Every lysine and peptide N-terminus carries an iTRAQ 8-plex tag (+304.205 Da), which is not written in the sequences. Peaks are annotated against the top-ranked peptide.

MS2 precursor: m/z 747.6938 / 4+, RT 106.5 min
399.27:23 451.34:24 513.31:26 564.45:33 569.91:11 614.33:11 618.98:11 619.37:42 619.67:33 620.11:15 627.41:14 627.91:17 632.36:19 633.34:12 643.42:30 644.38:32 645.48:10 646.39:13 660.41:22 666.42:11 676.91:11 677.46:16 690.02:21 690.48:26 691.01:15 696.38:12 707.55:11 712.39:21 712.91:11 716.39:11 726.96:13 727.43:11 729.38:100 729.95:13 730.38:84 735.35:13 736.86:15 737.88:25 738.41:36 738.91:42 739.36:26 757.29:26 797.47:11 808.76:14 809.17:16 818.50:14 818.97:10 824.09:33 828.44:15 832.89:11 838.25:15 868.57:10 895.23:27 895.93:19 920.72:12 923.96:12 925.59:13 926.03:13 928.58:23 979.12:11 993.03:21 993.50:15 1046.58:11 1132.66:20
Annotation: {"619.37": "b11 3+", "564.45": "y2", "643.42": "b3-NH3", "513.31": "b6 2+", "451.34": "y1", "928.58": "b11 2+", "399.27": "b4 2+", "660.41": "b3", "712.39": "b10 2+", "1132.66": "y8", "632.36": "a3", "627.41": "b8 2+", "818.50": "y10 2+", "925.59": "y12 2+", "920.72": "y6", "676.91": "b9 2+", "1046.58": "y14 2+", "569.91": "b7 2+", "797.47": "b4"}
Interpretation: QQVHVELDVAKPDLTAALK [99%]
Molecular formula: C113[13C]21H227N34[15N]3O38
Monoisotopic mass: 2986.7583 Da
Precursor mass error: -4.1 ppm
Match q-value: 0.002
From protein: Glial fibrillary acidic protein (GFAP, P14136)
Precursor neutral mass: 2986.746 Da

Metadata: Sample origin: Homo sapiens. Recorded for this sample: material: brain frontal lobe extract; clinical group: non-dementia postmortem; extract: streptavidin affinity capture eluate with biotinylated somatostatin peptide baits; mixed baits: SST28, SST14, SST14Δ7–10 control. Protease used: trypsin. Acquisition: CID on Orbitrap Fusion ETD. Expect fragment mass errors of up to 0.5 m/z.